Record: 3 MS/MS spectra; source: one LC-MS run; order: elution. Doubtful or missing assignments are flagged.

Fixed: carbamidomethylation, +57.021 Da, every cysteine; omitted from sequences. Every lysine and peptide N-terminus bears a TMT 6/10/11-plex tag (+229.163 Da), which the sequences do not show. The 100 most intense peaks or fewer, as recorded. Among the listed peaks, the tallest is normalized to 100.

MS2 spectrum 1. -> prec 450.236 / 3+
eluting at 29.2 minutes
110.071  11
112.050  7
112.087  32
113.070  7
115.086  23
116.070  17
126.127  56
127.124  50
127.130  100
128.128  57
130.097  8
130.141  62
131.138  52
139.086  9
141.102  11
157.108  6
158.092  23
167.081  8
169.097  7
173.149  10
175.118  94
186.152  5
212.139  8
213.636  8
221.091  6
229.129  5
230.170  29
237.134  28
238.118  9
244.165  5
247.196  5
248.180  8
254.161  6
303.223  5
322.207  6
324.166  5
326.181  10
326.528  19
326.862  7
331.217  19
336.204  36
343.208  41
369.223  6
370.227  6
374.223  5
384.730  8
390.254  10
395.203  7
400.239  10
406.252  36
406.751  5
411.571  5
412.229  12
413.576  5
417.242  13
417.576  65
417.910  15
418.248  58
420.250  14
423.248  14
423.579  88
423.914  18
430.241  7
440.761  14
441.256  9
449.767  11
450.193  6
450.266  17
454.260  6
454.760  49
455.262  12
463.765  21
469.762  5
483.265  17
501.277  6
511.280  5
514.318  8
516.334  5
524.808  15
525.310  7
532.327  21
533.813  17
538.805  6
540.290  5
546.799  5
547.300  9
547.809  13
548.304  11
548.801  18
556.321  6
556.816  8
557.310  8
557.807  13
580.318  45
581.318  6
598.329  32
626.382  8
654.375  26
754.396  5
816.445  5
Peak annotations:
ion	m/z
y1	175.12
y3	343.21
b1	331.22
b2	418.25
b4 2+	336.20
b5 2+	384.73
b6 2+	420.25
y1-H2O	157.11
y1-NH3	158.09
y2-NH3	229.13
y3-NH3	326.18
y4-H3PO4	412.23
y5-H3PO4	483.27
y6-H3PO4	580.32
y8-H3PO4 2+	417.24
b2-H2O	400.24
b4-NH3	654.38
b7-H3PO4 2+	454.76
b9-H3PO4 2+	538.81
a1	303.22
a2	390.25
p-H3PO4 3+	417.58
internal-PA-CO	141.10
internal-PA	169.10
internal-PR	254.16
imm R-NH3	112.09
intact tag	230.17
reporter ion	126.13
reporter ion	127.12
reporter ion	127.13
reporter ion	128.13
reporter ion	130.14
reporter ion	131.14
p-H3PO4 3+ M+1	417.91
b7-H3PO4 2+ M+1	455.26
y6-H3PO4 M+1	581.32
Sequence: TSPRPAS(ph)PAR 0.99
Chemical formula: C51[13C]4H95N17[15N]O19P

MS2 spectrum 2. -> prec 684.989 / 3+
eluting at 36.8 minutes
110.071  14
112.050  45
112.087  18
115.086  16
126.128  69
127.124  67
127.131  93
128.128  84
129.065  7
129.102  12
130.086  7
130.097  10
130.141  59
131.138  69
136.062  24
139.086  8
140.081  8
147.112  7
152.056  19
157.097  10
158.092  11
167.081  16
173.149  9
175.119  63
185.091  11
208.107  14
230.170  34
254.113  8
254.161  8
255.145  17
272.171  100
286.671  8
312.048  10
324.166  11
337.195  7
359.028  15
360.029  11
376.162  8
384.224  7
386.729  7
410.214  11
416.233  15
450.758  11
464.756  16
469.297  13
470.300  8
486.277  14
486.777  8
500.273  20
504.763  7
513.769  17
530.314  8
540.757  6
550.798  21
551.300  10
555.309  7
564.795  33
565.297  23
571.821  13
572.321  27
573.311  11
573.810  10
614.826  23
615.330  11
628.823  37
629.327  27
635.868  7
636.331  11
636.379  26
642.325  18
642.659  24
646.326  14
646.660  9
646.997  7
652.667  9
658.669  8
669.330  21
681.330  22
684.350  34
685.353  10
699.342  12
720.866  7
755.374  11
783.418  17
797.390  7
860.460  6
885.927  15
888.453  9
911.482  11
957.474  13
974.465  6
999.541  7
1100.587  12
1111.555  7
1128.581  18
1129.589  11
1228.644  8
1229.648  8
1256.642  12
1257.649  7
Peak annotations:
ion	m/z
y1	175.12
y2	272.17
b2	416.23
b3 2+	286.67
b6 2+	464.76
b7	999.54
b7 2+	500.27
b8	1128.58
b8 2+	564.80
b9	1256.64
b9 2+	628.82
b11 2+	720.87
y1-NH3	158.09
y2-H2O	254.16
y2-NH3	255.15
y7-H3PO4	699.34
b3-NH3	555.31
b5-NH3	783.42
b6-NH3	911.48
b8-NH3	1111.56
b12-H2O 2+	755.37
a8	1100.59
a9	1228.64
imm R-NH3	112.09
intact tag	230.17
reporter ion	126.13
reporter ion	127.12
reporter ion	127.13
reporter ion	128.13
reporter ion	130.14
reporter ion	131.14
b8 2+ M+1	565.30
b9 2+ M+1	629.33
b8 M+1	1129.59
a9 M+1	1229.65
b9 M+1	1257.65
Sequence: ADREVQAEQPSSSS(ph)PR 0.55; or ADREVQAEQPS(ph)SSSPR 0.20; or ADREVQAEQPSS(ph)SSPR 0.20

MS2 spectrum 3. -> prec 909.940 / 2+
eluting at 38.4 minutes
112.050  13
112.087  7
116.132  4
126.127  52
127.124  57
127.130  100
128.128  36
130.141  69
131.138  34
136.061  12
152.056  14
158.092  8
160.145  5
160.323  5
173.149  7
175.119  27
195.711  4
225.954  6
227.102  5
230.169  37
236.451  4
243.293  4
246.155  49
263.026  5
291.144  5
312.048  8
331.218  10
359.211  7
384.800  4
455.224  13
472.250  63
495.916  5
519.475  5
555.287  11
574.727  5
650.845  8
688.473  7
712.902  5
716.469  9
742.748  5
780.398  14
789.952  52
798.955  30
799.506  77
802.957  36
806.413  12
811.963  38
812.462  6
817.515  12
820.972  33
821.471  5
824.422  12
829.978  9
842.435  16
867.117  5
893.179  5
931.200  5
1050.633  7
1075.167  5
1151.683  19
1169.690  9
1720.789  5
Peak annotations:
ion	m/z
y1	175.12
y2	246.16
y4	472.25
b1	359.21
b2	716.47
y1-NH3	158.09
y4-NH3	455.22
y5-H3PO4	555.29
y8-H3PO4	824.42
b3-H3PO4	799.51
a1	331.22
a2	688.47
imm R-NH3	112.09
intact tag	230.17
reporter ion	126.13
reporter ion	127.12
reporter ion	127.13
reporter ion	128.13
reporter ion	130.14
reporter ion	131.14
Sequence: EKT(ph)PATT(ph)PEAR 0.80; or EKTPAT(ph)T(ph)PEAR 0.15

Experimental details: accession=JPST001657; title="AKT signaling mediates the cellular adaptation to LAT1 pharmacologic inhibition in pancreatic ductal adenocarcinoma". Source organism: Homo sapiens. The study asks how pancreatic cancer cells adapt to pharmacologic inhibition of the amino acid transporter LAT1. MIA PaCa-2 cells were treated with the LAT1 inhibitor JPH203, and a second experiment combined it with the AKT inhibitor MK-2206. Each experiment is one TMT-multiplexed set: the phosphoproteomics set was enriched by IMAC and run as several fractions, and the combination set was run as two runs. The digesting enzyme was trypsin. Mass spectrometer: Q Exactive.